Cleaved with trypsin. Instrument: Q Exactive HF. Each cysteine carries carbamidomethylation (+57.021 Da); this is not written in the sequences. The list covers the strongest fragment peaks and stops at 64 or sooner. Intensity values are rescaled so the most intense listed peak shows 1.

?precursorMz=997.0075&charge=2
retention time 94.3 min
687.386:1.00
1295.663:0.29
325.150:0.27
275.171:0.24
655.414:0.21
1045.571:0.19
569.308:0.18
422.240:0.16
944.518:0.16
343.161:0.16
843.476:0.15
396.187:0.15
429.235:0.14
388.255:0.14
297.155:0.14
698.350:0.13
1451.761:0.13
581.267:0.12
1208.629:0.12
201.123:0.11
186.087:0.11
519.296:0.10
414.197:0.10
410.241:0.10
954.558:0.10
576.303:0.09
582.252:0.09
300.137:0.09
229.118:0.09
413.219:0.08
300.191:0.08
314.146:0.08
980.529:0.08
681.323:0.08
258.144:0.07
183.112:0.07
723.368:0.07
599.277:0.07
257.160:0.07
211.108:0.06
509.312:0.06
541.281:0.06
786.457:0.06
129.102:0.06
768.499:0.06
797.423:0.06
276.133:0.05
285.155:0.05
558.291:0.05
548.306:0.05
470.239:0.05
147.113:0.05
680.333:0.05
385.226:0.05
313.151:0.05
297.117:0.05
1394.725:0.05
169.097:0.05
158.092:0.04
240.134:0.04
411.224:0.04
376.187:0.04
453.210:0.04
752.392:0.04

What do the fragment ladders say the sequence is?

The neutral mass calculated from the precursor m/z 997.0075 and charge 2+ is 1992.000 Da.

Beginning at water plus a proton (19.018), read the y ions from the C-terminus:
y1 147.113: +128.095 = K
y 275.171: +128.058 = a gap consistent with Q, or A + G
y 388.255: +113.084 = L/I
y 519.296: +131.041 = M
y 687.386: +168.090 = a gap consistent with A + P
y 786.457: +99.071 = V
y 843.476: +57.019 = G
y 944.518: +101.042 = T
y 1045.571: +101.053 = T
y 1208.629: +163.058 = Y
y 1295.663: +87.034 = S
y 1394.725: +99.062 = V
y 1451.761: +57.036 = G
Remainder from the last y ion to MH+: 541.25 = an unassigned stretch

Start at 1.007 (a proton) and follow the b series from the N-terminus:
b2 229.118: +228.111 = a gap consistent with D + L/I, or E + V, or M + P
b3 343.161: +114.043 = N
b4 414.197: +71.036 = A
b6 599.277: +185.080 = a gap consistent with A + N, or G + Q
b7 698.350: +99.073 = V

Between the cleavages of b 414.197 and y 1451.761, by the precursor mass: 128.06 = Q

Combined: {228.111}NAQGVSYTTGV{168.090}ML{128.058}K. These steps give only the mass of each gap. Read L as L or I.

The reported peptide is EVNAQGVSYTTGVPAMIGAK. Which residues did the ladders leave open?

EV accounts for the 228.111 gap (calc. 228.111).
PA accounts for the 168.090 gap (calc. 168.090).
GA accounts for the 128.058 gap (calc. 128.059).
The whole peptide comes to 1991.999 Da, against 1992.000 measured.

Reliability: almost certain, 99%
Labelled peaks: y1-H2O at 129.102, y1 at 147.113, internal NA-CO at 158.092, internal PA at 169.097, internal NA at 186.087, a2 at 201.123, b2-H2O at 211.108, b2 at 229.118, y3-H2O at 257.160, y3-NH3 at 258.144, y3 at 275.171, internal VNA at 285.155, internal PAM at 300.137, internal NAQ at 314.146, b3-H2O at 325.150, b3 at 343.161, y4 at 388.255, b4-H2O at 396.187, internal PAMI at 413.219, b4 at 414.197, y5 at 519.296, internal PAMIGA at 541.281, b6-H2O at 581.267, b6-NH3 at 582.252, b6 at 599.277, b7-H2O at 680.333, b7-NH3 at 681.323, y7 at 687.386, b7 at 698.350, y8 at 786.457, y9 at 843.476, y10 at 944.518, y11 at 1045.571, y12 at 1208.629, y13 at 1295.663, y14 at 1394.725, y15 at 1451.761